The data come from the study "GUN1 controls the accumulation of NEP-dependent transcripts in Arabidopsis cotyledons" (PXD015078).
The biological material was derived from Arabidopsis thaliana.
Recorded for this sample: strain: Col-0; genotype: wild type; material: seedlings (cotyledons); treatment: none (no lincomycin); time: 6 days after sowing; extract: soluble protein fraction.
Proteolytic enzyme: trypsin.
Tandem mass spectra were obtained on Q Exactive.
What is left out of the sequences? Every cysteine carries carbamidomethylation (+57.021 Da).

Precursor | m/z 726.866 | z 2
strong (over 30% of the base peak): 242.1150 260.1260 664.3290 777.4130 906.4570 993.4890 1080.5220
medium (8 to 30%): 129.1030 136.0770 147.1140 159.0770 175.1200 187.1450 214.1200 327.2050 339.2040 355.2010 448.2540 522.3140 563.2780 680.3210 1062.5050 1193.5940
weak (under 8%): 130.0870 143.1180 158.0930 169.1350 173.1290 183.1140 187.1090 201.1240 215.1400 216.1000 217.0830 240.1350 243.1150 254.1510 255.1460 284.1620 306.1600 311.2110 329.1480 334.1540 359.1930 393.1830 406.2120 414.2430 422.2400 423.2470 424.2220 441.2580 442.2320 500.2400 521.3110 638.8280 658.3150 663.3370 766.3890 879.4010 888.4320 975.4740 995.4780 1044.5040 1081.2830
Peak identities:
mz,ion
175.1200,y1 +R
448.2540,y4 +SSV
563.2780,y5 +D
664.3290,y6 +T
777.4130,y7 +I
906.4570,y8 +E
993.4890,y9 +S
1080.5220,y10 +S
159.0770,b2 +TG
260.1260,b3 +T
158.0930,y1-NH3
975.4740,y9-H2O
1062.5050,y10-H2O
638.8280,y12-H2O 2+
242.1150,b3-H2O
355.2010,b4-H2O
442.2320,b5-H2O
173.1290,int(LS-CO)
183.1140,int(LS-H2O)
187.1090,int(SV)
187.1450,int(TL-CO)
201.1240,int(LS)
215.1400,int(TL)
217.0830,int(SE)
359.1930,int(GTLS)
Peptide matches:
1. TGTLSSEITDSSVR [near certain]
Modified residues: none | Molecular formula: C58H101N17O26 | Monoisotopic mass: 1451.7104 Da | Intensity explained: 69% | Bond coverage: 10 of 13 | Observed mass: 1451.717 Da | Stretches of unproven order: T1-G2, S11-V13